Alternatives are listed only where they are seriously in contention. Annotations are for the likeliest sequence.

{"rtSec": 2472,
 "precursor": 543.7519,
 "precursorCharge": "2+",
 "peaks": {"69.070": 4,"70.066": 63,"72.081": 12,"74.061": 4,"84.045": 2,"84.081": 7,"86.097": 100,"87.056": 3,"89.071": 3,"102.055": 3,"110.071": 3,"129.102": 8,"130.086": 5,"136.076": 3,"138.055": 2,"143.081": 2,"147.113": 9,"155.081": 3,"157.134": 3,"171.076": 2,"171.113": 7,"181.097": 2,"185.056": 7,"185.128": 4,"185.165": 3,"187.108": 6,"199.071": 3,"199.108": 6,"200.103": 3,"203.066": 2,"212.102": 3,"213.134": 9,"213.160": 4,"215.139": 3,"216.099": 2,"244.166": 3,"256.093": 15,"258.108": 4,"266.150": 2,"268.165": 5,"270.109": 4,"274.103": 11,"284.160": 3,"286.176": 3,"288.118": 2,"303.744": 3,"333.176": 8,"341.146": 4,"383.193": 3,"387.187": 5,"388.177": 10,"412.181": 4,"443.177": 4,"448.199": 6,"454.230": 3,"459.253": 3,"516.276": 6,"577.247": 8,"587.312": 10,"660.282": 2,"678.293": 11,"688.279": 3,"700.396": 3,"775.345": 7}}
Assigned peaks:
* 147.113 = y1
* 333.176 = y3
* 448.199 = y4
* 577.247 = y5
* 678.293 = y6
* 775.345 = y7
* 388.177 = y7^2+
* 199.071 = b2
* 129.102 = y1-H2O
* 130.086 = y1-NH3
* 660.282 = y6-H2O
* 84.045 = a1
* 171.076 = a2
* 284.160 = a3
* 171.113 = internal PT-CO
* 181.097 = internal PT-H2O
* 199.108 = internal PT
* 443.177 = internal PTED
* 70.066 = imm. P
* 74.061 = imm. T
* 84.081 = imm. K-NH3
* 86.097 = imm. L/I
* 102.055 = imm. E
Candidate: (pyro)-QSIPTEDGEK
Reliability: 0.99
PTMs: cyclisation to pyroglutamate on the N-terminus
Formula: C45H71N11O20
Monoisotopic mass: 1085.4877 Da
Precursor error: +1.4 ppm
Explained intensity: 61%
Backbone bonds with an ion: 7 of 9
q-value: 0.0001
From protein: Fructokinase (FTRO_0070900, A0A3F3H2T3)
Organism: Fructobacillus tropaeoli
Neutral mass: 1085.489 Da
Order taken from the database: Q1-S2, G8-E9

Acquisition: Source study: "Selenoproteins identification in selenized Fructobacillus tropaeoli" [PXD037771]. organism=Fructobacillus tropaeoli. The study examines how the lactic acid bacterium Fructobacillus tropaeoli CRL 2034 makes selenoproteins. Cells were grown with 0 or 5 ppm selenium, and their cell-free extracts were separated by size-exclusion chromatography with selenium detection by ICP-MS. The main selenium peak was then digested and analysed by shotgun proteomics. The sample: strain: CRL 2034; material: cell-free extract; medium: MRSf; time: 24 h growth; extract: size-exclusion chromatography selenium peak fraction, trypsin digest. The proteins were cleaved with trypsin. Peptides were fragmented with HCD and the spectra were recorded on Q Exactive HF.